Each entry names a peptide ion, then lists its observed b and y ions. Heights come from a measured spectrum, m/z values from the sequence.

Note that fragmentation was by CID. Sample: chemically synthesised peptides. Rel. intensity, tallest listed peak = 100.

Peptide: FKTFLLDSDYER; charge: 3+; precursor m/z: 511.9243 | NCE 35
175.119 7 y1
234.116 2 y3^2+
276.171 13 b2
291.630 2 y4^2+
304.162 11 y2
319.189 9 b5^2+
335.146 22 y5^2+
375.731 78 b6^2+
377.218 4 b3
392.659 49 y6^2+
433.245 100 b7^2+
449.201 36 y7^2+
467.225 46 y3
476.761 30 b8^2+
505.743 84 y8^2+
524.287 5 b4
534.274 33 b9^2+
579.277 2 y9^2+
582.252 32 y4
615.806 3 b10^2+
629.801 15 y10^2+
637.371 60 b5
669.284 56 y5
680.327 7 b11^2+
693.849 2 y11^2+
750.455 40 b6
784.311 90 y6
865.482 17 b7
897.395 7 y7
952.514 2 b8
1067.541 1 b9

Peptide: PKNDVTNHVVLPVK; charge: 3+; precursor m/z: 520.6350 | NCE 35
226.155 19 b2
246.181 4 y2
340.198 4 b3
343.234 24 y3
385.196 4 b7^2+
396.261 17 y7^2+
453.725 59 b8^2+
455.225 33 b4
456.318 30 y4
503.259 100 b9^2+
503.806 24 y9^2+
552.793 9 b10^2+
553.340 59 y10^2+
554.293 11 b5
555.386 65 y5
609.336 44 b11^2+
610.854 15 y11^2+
654.455 31 y6
655.341 17 b6
657.862 30 b12^2+
667.875 93 y12^2+
707.396 57 b13^2+
731.922 37 y13^2+
769.384 7 b7
791.514 19 y7
905.557 2 y8
906.443 11 b8
1006.604 4 y9
1105.673 2 y10
1217.664 4 b11

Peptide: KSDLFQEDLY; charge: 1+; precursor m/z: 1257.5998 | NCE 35
444.245 3 b4
539.235 1 y4
591.314 13 b5
667.293 3 y5
719.372 11 b6
814.362 3 y6
848.415 26 b7
927.446 6 y7
963.442 77 b8
1076.526 100 b9

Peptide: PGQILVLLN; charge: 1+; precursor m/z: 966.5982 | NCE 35
283.140 3 b3
396.224 7 b4
509.308 13 b5
571.381 2 y5
608.377 38 b6
684.465 2 y6
721.461 76 b7
812.524 1 y7
834.545 100 b8

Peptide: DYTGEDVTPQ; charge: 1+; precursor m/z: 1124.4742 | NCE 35
345.177 3 y3
566.209 3 b5
681.236 3 b6
745.336 1 y7
780.305 10 b7
846.384 5 y8
881.352 100 b8
978.405 29 b9